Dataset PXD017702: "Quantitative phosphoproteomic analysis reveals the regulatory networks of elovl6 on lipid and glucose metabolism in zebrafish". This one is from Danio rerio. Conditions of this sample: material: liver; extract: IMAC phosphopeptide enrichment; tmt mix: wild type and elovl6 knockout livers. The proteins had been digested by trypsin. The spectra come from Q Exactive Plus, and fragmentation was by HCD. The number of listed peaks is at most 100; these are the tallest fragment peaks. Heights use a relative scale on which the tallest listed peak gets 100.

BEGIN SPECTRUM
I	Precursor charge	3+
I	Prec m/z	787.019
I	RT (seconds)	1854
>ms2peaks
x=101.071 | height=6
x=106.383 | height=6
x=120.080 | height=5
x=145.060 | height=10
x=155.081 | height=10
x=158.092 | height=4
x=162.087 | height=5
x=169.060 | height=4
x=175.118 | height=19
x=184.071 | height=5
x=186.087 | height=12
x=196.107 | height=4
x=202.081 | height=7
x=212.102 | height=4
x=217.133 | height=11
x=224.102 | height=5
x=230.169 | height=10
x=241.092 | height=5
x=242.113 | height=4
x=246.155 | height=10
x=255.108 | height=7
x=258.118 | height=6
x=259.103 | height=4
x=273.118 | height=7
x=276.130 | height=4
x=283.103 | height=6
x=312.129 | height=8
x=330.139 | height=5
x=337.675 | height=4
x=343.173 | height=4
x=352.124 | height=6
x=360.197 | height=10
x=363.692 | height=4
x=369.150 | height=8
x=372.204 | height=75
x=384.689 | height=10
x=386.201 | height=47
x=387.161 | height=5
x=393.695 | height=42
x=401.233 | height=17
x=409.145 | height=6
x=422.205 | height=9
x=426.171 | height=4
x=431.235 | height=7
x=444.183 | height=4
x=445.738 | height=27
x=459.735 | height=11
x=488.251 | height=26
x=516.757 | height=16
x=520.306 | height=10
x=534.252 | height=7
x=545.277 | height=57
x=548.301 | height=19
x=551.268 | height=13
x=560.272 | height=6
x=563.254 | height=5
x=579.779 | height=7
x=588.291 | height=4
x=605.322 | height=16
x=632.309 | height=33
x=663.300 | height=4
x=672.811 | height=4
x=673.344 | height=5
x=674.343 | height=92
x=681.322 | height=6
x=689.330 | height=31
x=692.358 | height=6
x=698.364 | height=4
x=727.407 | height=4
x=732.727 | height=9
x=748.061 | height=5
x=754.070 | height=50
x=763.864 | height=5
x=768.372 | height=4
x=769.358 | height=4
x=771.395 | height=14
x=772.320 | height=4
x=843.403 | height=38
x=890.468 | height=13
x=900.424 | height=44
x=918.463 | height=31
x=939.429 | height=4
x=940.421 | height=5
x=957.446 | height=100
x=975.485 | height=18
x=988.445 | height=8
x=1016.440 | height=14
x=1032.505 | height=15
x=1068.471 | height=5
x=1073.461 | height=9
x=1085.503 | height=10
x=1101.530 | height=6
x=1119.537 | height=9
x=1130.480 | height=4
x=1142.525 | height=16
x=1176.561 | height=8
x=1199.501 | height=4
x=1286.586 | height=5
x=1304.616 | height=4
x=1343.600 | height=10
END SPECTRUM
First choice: (+229.16)-GNFGS(+79.97)PFGGSGQGGGPGSGGANAR
ID confidence: confident
Chemical formula: C92[13C]4H145N31[15N]O36P
Theoretical neutral mass: 2358.0341 Da
Matched intensity: 69%
Backbone bonds with an ion: 21 of 23
Protein's organism: Danio rerio
Labelled peaks:
mz,ion
101.071,imm Q
120.080,imm F
145.060,internal GS
155.081,internal GP
158.092,y1-NH3
175.118,y1
184.071,internal GGS-H2O
186.087,internal GQ
202.081,internal GGS
212.102,internal GGP
224.102,internal PGS-H2O
230.169,intact tag
242.113,internal PGS
246.155,y2
255.108,internal SGQ-H2O
259.103,internal GGSG
273.118,internal SGQ
330.139,internal GSGQ
343.173,y3-NH3
360.197,y3
384.689,y9-H2O++
393.695,y9++
401.233,b2
422.205,y10++
431.235,y4
488.251,y5
520.306,a3
534.252,y13-H2O++
545.277,y6
548.301,b3
563.254,y14-NH3++
588.291,b4-NH3
605.322,b4
632.309,y7
663.300,y17-H2O++
674.343,b5-H3PO4
689.330,y8
768.372,y9-H2O
769.358,y9-NH3
771.395,b6-H3PO4
772.320,b5
843.403,y10
900.424,y11
918.463,b7-H3PO4
939.429,y12-H2O
940.421,y12-NH3
957.446,y12
975.485,b8-H3PO4
988.445,a7
1016.440,b7
1032.505,b9-H3PO4
1068.471,y13-NH3
1073.461,b8
1085.503,y13
1119.537,b10-H3PO4
1130.480,b9
1142.525,y14
1176.561,b11-H3PO4
1199.501,b10-H2O
1286.586,y16
1304.616,b12-H3PO4
1343.600,y17